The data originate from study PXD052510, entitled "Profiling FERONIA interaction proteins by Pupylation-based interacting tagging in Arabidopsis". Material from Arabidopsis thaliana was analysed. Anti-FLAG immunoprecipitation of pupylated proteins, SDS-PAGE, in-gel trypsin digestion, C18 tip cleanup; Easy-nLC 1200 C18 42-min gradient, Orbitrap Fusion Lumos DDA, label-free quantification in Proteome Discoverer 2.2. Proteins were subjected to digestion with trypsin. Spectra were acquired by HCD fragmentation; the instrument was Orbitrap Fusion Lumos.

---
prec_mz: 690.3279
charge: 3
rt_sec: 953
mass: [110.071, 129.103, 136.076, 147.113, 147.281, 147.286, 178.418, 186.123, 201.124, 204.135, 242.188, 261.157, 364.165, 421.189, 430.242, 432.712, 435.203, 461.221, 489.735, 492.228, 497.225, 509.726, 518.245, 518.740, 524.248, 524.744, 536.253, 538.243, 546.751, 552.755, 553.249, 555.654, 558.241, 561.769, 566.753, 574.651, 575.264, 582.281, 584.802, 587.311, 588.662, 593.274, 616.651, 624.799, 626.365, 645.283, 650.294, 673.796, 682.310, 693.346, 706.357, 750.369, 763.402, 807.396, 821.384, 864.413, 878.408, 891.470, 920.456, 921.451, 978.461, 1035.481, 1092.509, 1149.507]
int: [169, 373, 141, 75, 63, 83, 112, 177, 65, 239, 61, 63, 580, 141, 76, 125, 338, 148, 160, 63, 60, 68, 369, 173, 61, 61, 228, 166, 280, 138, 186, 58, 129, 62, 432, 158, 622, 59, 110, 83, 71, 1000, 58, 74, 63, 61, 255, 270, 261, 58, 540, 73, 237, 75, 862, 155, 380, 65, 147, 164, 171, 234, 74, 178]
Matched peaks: 147.113 [y1 +K] | 204.135 [y2 +G] | 364.165 [y3 +C[Carbamidomethyl]] | 435.203 [y4 +A] | 536.253 [y5 +T] | 593.274 [y6 +G] | 706.357 [y7 +L] | 821.384 [y8 +D] | 920.456 [y9 +V] | 587.311 [b5] | 750.369 [b6 +Y] | 864.413 [b7 +N] | 432.712 [b7++] | 461.221 [b8++ +G] | 1035.481 [b9 +N] | 518.245 [b9++] | 575.264 [b10++ +N] | 624.799 [b11++ +V] | 682.310 [b12++ +D] | 186.123 [y2-H2O] | 509.726 [b9-NH3++] | 566.753 [b10-NH3++] | 673.796 [b12-NH3++] | 129.103 [a2] | 110.071 [Imm-H] | 136.076 [Imm-Y]
Hits: {"VGVH[Carbamidomethyl]HYNGNNVDLGTAC[Carbamidomethyl]GK": "less likely, 25%", "VGVHH[Carbamidomethyl]YNGNNVDLGTAC[Carbamidomethyl]GK": "less likely, 25%", "[Carbamidomethyl]-VGVHHYNGNNVDLGTAC[Carbamidomethyl]GK": "less likely, 15%"}
The peaks do not settle the modification site.
Precursor neutral mass: 2067.962 Da